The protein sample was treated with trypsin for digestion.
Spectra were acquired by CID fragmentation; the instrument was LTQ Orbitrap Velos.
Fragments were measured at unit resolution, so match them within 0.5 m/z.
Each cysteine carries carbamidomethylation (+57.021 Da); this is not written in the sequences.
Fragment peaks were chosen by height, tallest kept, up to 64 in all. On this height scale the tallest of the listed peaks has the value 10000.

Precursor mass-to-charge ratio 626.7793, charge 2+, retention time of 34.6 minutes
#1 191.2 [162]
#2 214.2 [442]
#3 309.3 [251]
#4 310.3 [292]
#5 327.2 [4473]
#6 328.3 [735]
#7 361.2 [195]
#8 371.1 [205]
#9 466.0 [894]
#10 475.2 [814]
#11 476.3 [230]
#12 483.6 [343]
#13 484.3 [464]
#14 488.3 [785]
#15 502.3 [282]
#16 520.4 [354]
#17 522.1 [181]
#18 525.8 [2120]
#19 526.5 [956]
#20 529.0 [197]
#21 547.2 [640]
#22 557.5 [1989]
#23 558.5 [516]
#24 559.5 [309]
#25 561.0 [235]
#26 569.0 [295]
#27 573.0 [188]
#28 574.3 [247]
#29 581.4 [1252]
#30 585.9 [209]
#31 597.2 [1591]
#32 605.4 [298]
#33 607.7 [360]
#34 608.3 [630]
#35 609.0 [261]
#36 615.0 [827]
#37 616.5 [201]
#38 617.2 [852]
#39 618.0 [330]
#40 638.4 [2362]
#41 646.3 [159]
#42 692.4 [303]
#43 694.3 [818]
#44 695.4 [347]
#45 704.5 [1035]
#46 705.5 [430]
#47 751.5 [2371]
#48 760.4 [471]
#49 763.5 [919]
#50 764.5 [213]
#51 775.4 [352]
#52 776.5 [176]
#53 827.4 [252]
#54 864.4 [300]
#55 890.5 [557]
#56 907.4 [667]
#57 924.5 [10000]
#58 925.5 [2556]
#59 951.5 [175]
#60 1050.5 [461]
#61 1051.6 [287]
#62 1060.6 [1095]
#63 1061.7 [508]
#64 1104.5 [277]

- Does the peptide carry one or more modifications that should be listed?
  Yes, list oxidation on M8.

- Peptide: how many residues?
  It has 11 residues.

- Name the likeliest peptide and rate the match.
  - EGDSLIYM(+15.99)ATH (99%)

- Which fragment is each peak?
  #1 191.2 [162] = unassigned
#2 214.2 [442] = unassigned
#3 309.3 [251] = unassigned
#4 310.3 [292] = y3-H2O
#5 327.2 [4473] = unassigned
#6 328.3 [735] = unassigned
#7 361.2 [195] = a4
#8 371.1 [205] = b4-H2O
#9 466.0 [894] = unassigned
#10 475.2 [814] = y4
#11 476.3 [230] = y4 isotope
#12 483.6 [343] = unassigned
#13 484.3 [464] = b5-H2O
#14 488.3 [785] = unassigned
#15 502.3 [282] = b5
#16 520.4 [354] = unassigned
#17 522.1 [181] = unassigned
#18 525.8 [2120] = unassigned
#19 526.5 [956] = unassigned
#20 529.0 [197] = unassigned
#21 547.2 [640] = unassigned
#22 557.5 [1989] = unassigned
#23 558.5 [516] = unassigned
#24 559.5 [309] = unassigned
#25 561.0 [235] = unassigned
#26 569.0 [295] = unassigned
#27 573.0 [188] = unassigned
#28 574.3 [247] = unassigned
#29 581.4 [1252] = unassigned
#30 585.9 [209] = unassigned
#31 597.2 [1591] = unassigned
#32 605.4 [298] = unassigned
#33 607.7 [360] = unassigned
#34 608.3 [630] = unassigned
#35 609.0 [261] = unassigned
#36 615.0 [827] = unassigned
#37 616.5 [201] = unassigned
#38 617.2 [852] = unassigned
#39 618.0 [330] = unassigned
#40 638.4 [2362] = y5
#41 646.3 [159] = unassigned
#42 692.4 [303] = unassigned
#43 694.3 [818] = unassigned
#44 695.4 [347] = unassigned
#45 704.5 [1035] = unassigned
#46 705.5 [430] = unassigned
#47 751.5 [2371] = y6
#48 760.4 [471] = b7-H2O
#49 763.5 [919] = unassigned
#50 764.5 [213] = unassigned
#51 775.4 [352] = unassigned
#52 776.5 [176] = unassigned
#53 827.4 [252] = unassigned
#54 864.4 [300] = unassigned
#55 890.5 [557] = unassigned
#56 907.4 [667] = b8-H2O
#57 924.5 [10000] = unassigned
#58 925.5 [2556] = b8
#59 951.5 [175] = y8
#60 1050.5 [461] = unassigned
#61 1051.6 [287] = unassigned
#62 1060.6 [1095] = unassigned
#63 1061.7 [508] = unassigned
#64 1104.5 [277] = unassigned

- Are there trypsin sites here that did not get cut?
  Missed sites: 0.

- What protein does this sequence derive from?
  rhamnogalacturonan endolyase (BN1708_000852, A0A0G4M7R6), residues 763 to 773 (not unique: other genes encoding it, 3).

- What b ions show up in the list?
  b5 and b8.